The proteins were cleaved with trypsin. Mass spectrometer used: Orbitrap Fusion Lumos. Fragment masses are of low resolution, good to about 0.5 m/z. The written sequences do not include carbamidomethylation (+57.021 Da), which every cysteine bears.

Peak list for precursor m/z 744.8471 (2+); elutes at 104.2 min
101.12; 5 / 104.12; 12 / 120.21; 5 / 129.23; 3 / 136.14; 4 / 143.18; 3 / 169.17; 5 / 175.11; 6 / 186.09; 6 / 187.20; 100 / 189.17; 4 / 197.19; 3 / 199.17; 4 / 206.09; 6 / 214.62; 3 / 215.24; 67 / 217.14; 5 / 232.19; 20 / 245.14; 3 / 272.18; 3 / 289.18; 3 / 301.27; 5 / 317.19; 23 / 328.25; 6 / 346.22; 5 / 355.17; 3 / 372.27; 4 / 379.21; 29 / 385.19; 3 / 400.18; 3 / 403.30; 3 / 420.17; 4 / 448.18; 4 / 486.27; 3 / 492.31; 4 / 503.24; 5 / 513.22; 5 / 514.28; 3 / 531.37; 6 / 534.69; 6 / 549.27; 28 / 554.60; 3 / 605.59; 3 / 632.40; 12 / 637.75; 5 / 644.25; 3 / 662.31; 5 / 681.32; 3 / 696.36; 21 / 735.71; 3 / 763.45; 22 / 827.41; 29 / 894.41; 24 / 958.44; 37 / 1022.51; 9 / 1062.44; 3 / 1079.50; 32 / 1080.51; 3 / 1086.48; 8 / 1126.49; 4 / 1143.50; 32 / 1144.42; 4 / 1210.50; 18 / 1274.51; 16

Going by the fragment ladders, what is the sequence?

Charge 2+ and m/z 744.8471 put the neutral mass of the precursor at 1487.680 Da.

Reading from the C-terminal end, the y series starts at water plus a proton (19.018):
y1 175.11: +156.09 = R
y2 232.19: +57.08 = G
y3 379.21: +147.02 = F
y4 492.31: +113.10 = L/I
y5 549.27: +56.96 = G
y6 696.36: +147.09 = maybe F, or M(+15.99)
y7 827.41: +131.05 = M
y8 958.44: +131.03 = M
y9 1086.48: +128.04 = K/Q
y10 1143.50: +57.02 = G
y11 1274.51: +131.01 = M
From the final y ion to the whole peptide (MH+): 214.18 = a gap that fits D + V, or L/I + T (order open)

The b ladder begins at 1.007 (a proton) and is read from the N-terminus:
b2 215.24: +214.23 = a gap that fits D + V, or L/I + T (order open)
b3 346.22: +130.98 = M
b4 403.30: +57.08 = G
b6 662.31: +259.01 = a gap that fits C(+57.02) + V, or K/Q + M (order open)

Result: [gap 214.23]MG(K/Q)MM[gap 147.09]GLFGR, incomplete where a mass is shown. Leu and Ile weigh the same, so both are written L.

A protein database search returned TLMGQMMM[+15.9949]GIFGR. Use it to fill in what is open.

The gap of 214.23 is TL, calculated 214.132.
The gap of 147.09 is M[+15.9949], calculated 147.035.
The whole peptide comes to 1487.676 Da, against 1487.680 measured.

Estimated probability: 98%
Assignments: y1 (175.11), y2 (232.19), y3 (379.21), y4 (492.31), y5 (549.27), y6 (696.36), y7 (827.41), y8 (958.44), y9 (1086.48), y10 (1143.50), y11 (1274.51), y11^2 (637.75), b2 (215.24), b3 (346.22), b4 (403.30), b6 (662.31), y10-NH3 (1126.49), b2-H2O (197.19), b3-H2O (328.25), b4-H2O (385.19), b5-H2O (513.22), b6-H2O (644.25), a2 (187.20), a5 (503.24), M immonium (104.12), F immonium (120.21), y10+i (1144.42)